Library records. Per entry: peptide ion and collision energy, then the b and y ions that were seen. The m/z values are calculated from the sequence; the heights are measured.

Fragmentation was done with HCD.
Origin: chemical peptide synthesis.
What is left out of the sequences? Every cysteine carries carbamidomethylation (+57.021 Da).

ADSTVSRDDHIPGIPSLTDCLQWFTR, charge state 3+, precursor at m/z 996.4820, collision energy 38
175.1190 24 y_1;
187.0713 9 b_2;
276.1666 9 y_2;
423.2350 10 y_3;
474.2069 6 b_9^2+;
542.7363 32 b_10^2+;
599.2784 7 b_11^2+;
609.3143 19 y_4;
717.3526 6 b_7;
737.3729 14 y_5;
832.3795 9 b_8;
850.4570 9 y_6;
947.4065 100 b_9;
1010.4877 43 y_7;
1084.4653 52 b_10;
1125.5146 13 y_8;
1197.5494 15 b_11;
1226.5623 18 y_9;
1339.6464 8 y_10;
1351.6237 6 b_13;
1426.6783 9 y_11;
1523.7311 44 y_12;
1790.8894 7 y_15

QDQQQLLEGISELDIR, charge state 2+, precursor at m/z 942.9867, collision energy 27
175.1190 13 y_1;
244.0928 10 b_2;
288.2030 57 y_2;
372.1514 25 b_3;
403.2299 20 y_3;
500.2100 21 b_4;
516.3140 13 y_4;
628.2686 14 b_5;
645.3566 12 y_5;
732.3887 71 y_6;
741.3526 16 b_6;
821.4440 4 y_14^2+;
845.4727 13 y_7;
854.4366 12 b_7;
902.4942 100 y_8;
983.4792 10 b_8;
1031.5367 96 y_9;
1040.5007 7 b_9;
1144.6208 88 y_10;
1153.5848 7 b_10;
1240.6168 2 b_11;
1257.7048 53 y_11;
1385.7634 32 y_12;
1513.8220 14 y_13;
1710.8545 2 b_15

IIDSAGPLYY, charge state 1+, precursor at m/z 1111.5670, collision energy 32
182.0812 3 y_1;
227.1754 15 b_2;
342.2024 16 b_3;
345.1445 100 y_2;
429.2344 12 b_4;
458.2286 6 y_3;
500.2715 13 b_5;
555.2813 76 y_4;
557.2930 23 b_6;
612.3028 26 y_5;
654.3457 43 b_7;
767.4298 18 b_8;
930.4931 6 b_9

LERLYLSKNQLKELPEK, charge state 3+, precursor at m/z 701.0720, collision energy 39
147.1128 45 y_1;
243.1339 13 b_2;
276.1554 20 y_2;
338.1949 2 b_5^2+;
373.2082 100 y_3;
399.2350 32 b_3;
438.2529 2 b_7^2+;
486.2922 20 y_4;
502.3004 4 b_8^2+;
512.3191 13 b_4;
549.8113 3 y_9^2+;
559.3218 18 b_9^2+;
615.3348 14 y_5;
623.3511 8 b_10^2+;
657.3748 14 y_11^2+;
675.3824 42 b_5;
679.8932 4 b_11^2+;
743.4298 18 y_6;
743.9407 5 b_12^2+;
788.4665 41 b_6;
808.4620 7 b_13^2+;
856.5139 11 y_7;
865.0040 5 b_14^2+;
875.4985 30 b_7;
984.5724 3 y_8;
1003.5935 25 b_8;
1098.6154 4 y_9;
1117.6365 8 b_9;
1245.6949 5 b_10;
1313.7423 3 y_11

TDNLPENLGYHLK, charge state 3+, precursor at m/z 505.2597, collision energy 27
147.1128 4 y_1;
217.0819 23 b_2;
260.1969 4 y_2;
309.1739 4 y_5^2+;
331.1248 21 b_3;
365.7159 4 y_6^2+;
397.2558 6 y_3;
422.7374 2 y_7^2+;
444.2089 13 b_4;
487.2587 1 y_8^2+;
535.7851 100 y_9^2+;
541.2617 3 b_5;
560.3191 6 y_4;
592.3271 15 y_10^2+;
617.3406 41 y_5;
649.3486 6 y_11^2+;
670.3043 3 b_6;
706.8621 7 y_12^2+;
730.4246 10 y_6;
784.3472 7 b_7;
844.4676 14 y_7;
973.5101 6 y_8;
1070.5629 31 y_9

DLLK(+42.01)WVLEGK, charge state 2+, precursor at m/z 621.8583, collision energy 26
147.1128 3 y_1;
204.1343 24 y_2;
229.1183 57 b_2;
333.1768 19 y_3;
342.2024 20 b_3;
399.2314 2 b_6^2+;
446.2609 28 y_4;
451.2607 13 y_7^2+;
507.8028 61 y_8^2+;
512.3079 24 b_4;
545.3293 24 y_5;
564.3448 2 y_9^2+;
698.3872 11 b_5;
731.4086 100 y_6;
797.4556 12 b_6;
901.5142 75 y_7;
910.5397 3 b_7;
1014.5983 48 y_8;
1039.5823 3 b_8

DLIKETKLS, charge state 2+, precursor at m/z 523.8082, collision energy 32
106.0499 11 y_1;
219.1339 42 y_2;
229.1183 100 b_2;
342.2024 19 b_3;
347.2289 12 y_3;
353.2107 21 y_6^2+;
409.7527 32 y_7^2+;
414.7449 7 b_7^2+;
448.2766 19 y_4;
466.2948 16 y_8^2+;
470.2973 7 b_4;
471.2870 74 b_8^2+;
577.3192 26 y_5;
599.3399 35 b_5;
700.3876 40 b_6;
705.4141 88 y_6;
818.4982 33 y_7;
828.4825 46 b_7;
941.5666 4 b_8

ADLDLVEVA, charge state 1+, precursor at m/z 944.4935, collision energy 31
187.0713 9 b_2;
189.1234 7 y_2;
300.1554 24 b_3;
318.1660 2 y_3;
415.1823 100 b_4;
528.2664 68 b_5;
627.3348 31 b_6;
756.3774 23 b_7;
855.4458 3 b_8

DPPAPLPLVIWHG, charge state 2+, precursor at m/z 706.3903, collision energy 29
213.0870 53 b_2;
310.1397 68 b_3;
381.1768 93 b_4;
399.1775 18 y_3;
411.2371 14 y_7^2+;
478.2296 3 b_5;
512.2616 14 y_4;
516.3055 16 y_9^2+;
551.8240 2 y_10^2+;
591.3137 8 b_6;
611.3300 7 y_5;
648.8768 39 y_12^2+;
724.4141 2 y_6;
821.4669 49 y_7;
900.5189 3 b_9;
934.5509 5 y_8;
1013.6030 3 b_10;
1031.6036 100 y_9;
1102.6407 17 y_10;
1199.6823 66 b_11

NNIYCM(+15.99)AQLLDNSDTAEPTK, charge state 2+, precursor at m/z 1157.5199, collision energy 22
229.0931 20 b_2;
342.1772 38 b_3;
345.2133 100 y_3;
474.2558 18 y_4;
505.2405 17 b_4;
646.3406 6 y_6;
812.3066 8 b_6;
848.3996 8 y_8;
883.3437 19 b_7;
905.4033 15 y_16^2+;
962.4425 24 y_9;
986.9350 35 y_17^2+;
1011.4023 33 b_8;
1043.4771 19 y_18^2+;
1077.4695 66 y_10;
1124.4863 32 b_9;
1190.5536 54 y_11;
1237.5704 29 b_10;
1303.6376 48 y_12;
1352.5973 5 b_11;
1431.6962 25 y_13;
1502.7333 20 y_14;
1649.7687 10 y_15;
1809.7993 31 y_16;
1840.7841 8 b_16;
1969.8267 29 b_17;
1972.8627 20 y_17

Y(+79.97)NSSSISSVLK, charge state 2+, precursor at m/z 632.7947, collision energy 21
147.1128 18 y_1;
260.1969 23 y_2;
358.0799 100 b_2;
359.2653 6 y_3;
445.1119 24 b_3;
446.2973 15 y_4;
454.2584 1 y_9^2+;
511.2798 4 y_10^2+;
532.1439 5 b_4;
533.3293 58 y_5;
619.1760 1 b_5;
646.4134 25 y_6;
732.2600 10 b_6;
733.4454 43 y_7;
819.2921 3 b_7;
820.4775 51 y_8;
906.3241 1 b_8;
907.5095 91 y_9;
1005.3925 12 b_9;
1021.5524 4 y_10;
1118.4766 7 b_10

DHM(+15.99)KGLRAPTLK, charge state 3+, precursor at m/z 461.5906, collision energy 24
147.1128 76 y_1;
253.0931 71 b_2;
260.1969 12 y_2;
400.1285 12 b_3;
428.2742 18 y_8^2+;
492.3217 29 y_9^2+;
562.2875 53 b_10^2+;
565.8394 100 y_10^2+;
618.8295 100 b_11^2+